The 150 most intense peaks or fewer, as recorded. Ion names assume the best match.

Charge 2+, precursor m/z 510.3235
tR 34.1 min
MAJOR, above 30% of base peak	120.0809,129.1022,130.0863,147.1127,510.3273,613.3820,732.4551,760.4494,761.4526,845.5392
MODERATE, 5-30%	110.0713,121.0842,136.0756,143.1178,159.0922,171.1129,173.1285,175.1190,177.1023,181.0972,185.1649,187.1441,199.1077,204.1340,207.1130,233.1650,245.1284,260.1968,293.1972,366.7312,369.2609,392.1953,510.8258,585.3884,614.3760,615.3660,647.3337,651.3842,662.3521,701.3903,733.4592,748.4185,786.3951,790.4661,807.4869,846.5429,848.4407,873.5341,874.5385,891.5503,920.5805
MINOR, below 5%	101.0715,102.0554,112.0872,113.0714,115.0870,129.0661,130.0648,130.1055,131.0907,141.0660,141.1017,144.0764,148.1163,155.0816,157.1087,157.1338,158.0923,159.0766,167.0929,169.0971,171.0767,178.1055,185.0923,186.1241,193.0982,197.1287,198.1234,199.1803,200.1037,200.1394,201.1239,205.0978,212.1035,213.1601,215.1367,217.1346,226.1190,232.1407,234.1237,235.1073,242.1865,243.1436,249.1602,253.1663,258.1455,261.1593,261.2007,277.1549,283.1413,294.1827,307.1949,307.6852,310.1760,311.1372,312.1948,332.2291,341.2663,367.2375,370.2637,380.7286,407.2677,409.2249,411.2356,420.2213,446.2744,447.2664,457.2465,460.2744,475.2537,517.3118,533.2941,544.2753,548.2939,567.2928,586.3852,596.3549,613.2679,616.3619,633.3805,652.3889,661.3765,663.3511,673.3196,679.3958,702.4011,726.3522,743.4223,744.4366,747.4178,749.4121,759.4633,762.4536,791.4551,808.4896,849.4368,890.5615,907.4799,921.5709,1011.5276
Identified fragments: 147.11 -> y(1)+; 260.20 -> y(2)+; 407.27 -> y(3)+; 651.38 -> y(5)+; 807.49 -> y(6)+; 213.16 -> b(2)+; 369.26 -> b(3)+; 613.38 -> b(5)+; 307.19 -> b(5)++; 760.45 -> b(6)+; 380.73 -> b(6)++; 873.53 -> b(7)+; 129.10 -> y(1)-H2O+; 130.09 -> y(1)-NH3+; 242.19 -> y(2)-H2O+; 790.47 -> y(6)-NH3+; 596.35 -> b(5)-NH3+; 743.42 -> b(6)-NH3+; 185.16 -> a(2)+; 341.27 -> a(3)+; 585.39 -> a(5)+; 732.46 -> a(6)+; 845.54 -> a(7)+; 510.33 -> precursor++; 217.13 -> int. PF-CO; 233.17 -> int. FL-CO; 245.13 -> int. PF; 261.16 -> int. FL; 392.20 -> int. PFF; 548.29 -> int. RPFF; 112.09 -> R-NH3 immonium; 120.08 -> F immonium; 121.08 -> F immonium isotope; 130.11 -> y(1)-H2O+ isotope; 131.09 -> y(1)-NH3+ isotope; 148.12 -> y(1)+ isotope; 261.20 -> y(2)+ isotope; 370.26 -> b(3)+ isotope; 510.83 -> precursor++ isotope; 652.39 -> y(5)+ isotope; 733.46 -> a(6)+ isotope; 761.45 -> b(6)+ isotope; 762.45 -> b(6)+ 2nd isotope; 808.49 -> y(6)+ isotope; 846.54 -> a(7)+ isotope; 874.54 -> b(7)+ isotope
ID: VIRPFFLK, almost certain
Mods: none; Precursor error: -0.3 ppm; Bond coverage: 5 of 7; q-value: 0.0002; From protein: Receptor expression-enhancing protein (REEP5, A0A9L0TBL2); Organism: Equus caballus; Residues the ladder does not order: V1-I2, P4-F5

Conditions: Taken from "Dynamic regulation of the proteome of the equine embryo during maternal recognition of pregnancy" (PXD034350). The analysed material came from Equus caballus. The sample: material: embryo (conceptus). The proteins had been digested by trypsin. Measured on Q Exactive HF (HCD).